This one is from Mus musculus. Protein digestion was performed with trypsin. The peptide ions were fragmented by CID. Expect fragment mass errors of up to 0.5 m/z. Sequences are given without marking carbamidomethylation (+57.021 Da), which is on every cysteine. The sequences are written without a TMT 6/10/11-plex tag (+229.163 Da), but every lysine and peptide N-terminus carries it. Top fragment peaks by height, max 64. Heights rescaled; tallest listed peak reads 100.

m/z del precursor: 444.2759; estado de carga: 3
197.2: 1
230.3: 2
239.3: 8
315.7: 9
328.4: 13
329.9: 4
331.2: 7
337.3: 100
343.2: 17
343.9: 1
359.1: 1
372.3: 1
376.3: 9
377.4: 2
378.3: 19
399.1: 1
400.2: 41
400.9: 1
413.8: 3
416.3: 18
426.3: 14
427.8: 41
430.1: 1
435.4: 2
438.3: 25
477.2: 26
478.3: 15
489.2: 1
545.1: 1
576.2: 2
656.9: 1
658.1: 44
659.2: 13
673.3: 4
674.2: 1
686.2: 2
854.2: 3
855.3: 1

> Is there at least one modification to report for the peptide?
No modifications to list.

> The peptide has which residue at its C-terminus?
Lysine, written K.

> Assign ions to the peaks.
239.3 y2++
328.4 y4-H2O++ or y4-NH3++
331.2 a1
337.3 y4++
376.3 y1
377.4 y1 M+1
378.3 b4++
427.8 b5++
438.3 p-H2O+++
477.2 y2
576.2 y3
658.1 b3
659.2 b3 M+1
673.3 y4
674.2 y4 M+1
854.2 b5
855.3 b5 M+1

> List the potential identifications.
EWIPVTK [0.99]